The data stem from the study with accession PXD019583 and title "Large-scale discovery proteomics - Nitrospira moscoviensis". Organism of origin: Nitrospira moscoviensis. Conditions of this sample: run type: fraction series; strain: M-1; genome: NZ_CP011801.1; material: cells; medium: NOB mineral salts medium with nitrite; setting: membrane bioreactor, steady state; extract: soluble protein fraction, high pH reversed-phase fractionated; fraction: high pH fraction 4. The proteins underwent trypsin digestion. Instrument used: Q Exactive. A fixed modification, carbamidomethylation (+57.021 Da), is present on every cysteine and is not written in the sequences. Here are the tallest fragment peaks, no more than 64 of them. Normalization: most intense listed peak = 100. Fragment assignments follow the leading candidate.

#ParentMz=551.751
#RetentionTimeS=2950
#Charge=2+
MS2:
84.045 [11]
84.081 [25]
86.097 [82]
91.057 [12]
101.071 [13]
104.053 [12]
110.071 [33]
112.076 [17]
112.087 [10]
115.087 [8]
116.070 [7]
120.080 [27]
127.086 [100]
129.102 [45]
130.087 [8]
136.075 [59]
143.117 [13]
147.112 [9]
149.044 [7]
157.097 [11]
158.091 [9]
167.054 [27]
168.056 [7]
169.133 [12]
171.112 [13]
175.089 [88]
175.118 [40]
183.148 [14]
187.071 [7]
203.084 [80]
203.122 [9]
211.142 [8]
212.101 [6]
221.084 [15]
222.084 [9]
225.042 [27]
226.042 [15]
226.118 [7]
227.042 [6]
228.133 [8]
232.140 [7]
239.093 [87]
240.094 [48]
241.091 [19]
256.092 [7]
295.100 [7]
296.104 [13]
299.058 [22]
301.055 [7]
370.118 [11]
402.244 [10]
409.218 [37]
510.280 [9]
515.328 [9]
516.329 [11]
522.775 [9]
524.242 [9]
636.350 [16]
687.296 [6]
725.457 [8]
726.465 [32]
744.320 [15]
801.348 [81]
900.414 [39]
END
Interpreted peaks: y1 +R 175.118; y3 +FS 409.218; y4 +D 524.242; y6 +GY 744.320; y7 +G 801.348; y8 +V 900.414; b2 +AM 203.084; y1-NH3 158.091; a2 175.089; immonium M 104.053; immonium R-NH3 112.087; immonium F 120.080; immonium Y 136.075
Call: AMVGGYDFSR [99%]
Modified residues: none; Molecular formula: C48H71N13O15S; Theoretical neutral mass: 1101.4913 Da; Explained intensity: 35%; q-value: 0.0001; Organism: Nitrospira moscoviensis; Neutral mass: 1101.487 Da